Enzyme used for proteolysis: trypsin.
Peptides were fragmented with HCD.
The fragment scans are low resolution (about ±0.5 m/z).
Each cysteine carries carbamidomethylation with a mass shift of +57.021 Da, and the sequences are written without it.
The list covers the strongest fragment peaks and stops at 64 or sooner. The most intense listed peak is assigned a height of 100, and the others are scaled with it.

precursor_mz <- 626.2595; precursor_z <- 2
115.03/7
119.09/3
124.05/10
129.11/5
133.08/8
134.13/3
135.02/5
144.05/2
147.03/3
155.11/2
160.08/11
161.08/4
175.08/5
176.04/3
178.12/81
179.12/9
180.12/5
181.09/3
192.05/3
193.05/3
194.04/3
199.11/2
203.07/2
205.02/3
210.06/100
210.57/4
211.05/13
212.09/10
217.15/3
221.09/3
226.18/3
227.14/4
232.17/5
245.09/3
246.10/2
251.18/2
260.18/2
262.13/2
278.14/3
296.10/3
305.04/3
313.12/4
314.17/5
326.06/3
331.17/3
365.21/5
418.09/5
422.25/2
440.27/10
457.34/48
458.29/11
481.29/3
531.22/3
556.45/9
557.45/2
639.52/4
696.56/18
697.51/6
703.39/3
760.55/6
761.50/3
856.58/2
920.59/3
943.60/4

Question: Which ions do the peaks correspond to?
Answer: 175.08 (y1), 232.17 (y2), 457.34 (y4), 556.45 (y5), 703.39 (y6), 760.55 (y7), 920.59 (y8), 245.09 (b2), 696.56 (b6), 440.27 (y4-17), 227.14 (b2-18), 314.17 (b3-18), 531.22 (b5-18), 217.15 (a2), 458.29 (y4 iso1), 557.45 (y5 iso1), 697.51 (b6 iso1), 761.50 (y7 iso1)

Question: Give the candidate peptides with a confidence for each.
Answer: EDSCGM(ox)VPQGR
Probability correct: 99%
Competing matches: n/a

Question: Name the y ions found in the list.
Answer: y1, y2, y4, y5, y6, y7 and y8.

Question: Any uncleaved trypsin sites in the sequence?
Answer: Zero.

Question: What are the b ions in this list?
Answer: b2 and b6.